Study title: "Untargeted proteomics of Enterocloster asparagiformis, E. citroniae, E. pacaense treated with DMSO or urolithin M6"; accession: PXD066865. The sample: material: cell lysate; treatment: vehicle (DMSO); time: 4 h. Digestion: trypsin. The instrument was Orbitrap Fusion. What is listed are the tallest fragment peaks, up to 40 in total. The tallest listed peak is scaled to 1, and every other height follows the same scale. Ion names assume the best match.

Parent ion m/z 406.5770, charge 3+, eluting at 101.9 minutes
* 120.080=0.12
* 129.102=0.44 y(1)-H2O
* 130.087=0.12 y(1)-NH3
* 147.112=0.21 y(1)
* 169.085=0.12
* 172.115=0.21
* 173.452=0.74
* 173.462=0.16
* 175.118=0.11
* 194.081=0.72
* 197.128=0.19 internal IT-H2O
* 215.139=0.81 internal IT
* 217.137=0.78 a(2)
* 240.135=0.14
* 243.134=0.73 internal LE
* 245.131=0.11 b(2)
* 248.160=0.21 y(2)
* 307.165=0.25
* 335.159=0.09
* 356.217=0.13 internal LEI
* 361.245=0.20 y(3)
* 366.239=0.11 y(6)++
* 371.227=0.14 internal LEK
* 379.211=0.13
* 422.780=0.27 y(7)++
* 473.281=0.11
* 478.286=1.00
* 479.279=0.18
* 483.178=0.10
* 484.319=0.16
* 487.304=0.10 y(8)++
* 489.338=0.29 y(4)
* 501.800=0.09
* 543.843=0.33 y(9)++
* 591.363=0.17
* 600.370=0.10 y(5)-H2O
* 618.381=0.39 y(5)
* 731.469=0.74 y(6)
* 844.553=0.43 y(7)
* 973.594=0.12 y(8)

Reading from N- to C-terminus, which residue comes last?
Lysine, i.e. K.

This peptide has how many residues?
A total of 10 residues.

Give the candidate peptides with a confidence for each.
MLEILEKITK
Reliability: near certain

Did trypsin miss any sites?
Yes: after K7 (1 in all).

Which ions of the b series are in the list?
b2.

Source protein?
NADP-reducing hydrogenase subunit HndC (ABID13_003479, A0ABV2G0L9, Enterocloster citroniae), residues 467 to 476; it is shared, with other genes numbering 3.

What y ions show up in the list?
y1, y2, y3, y4, y5, y6, y7, y8 and y9.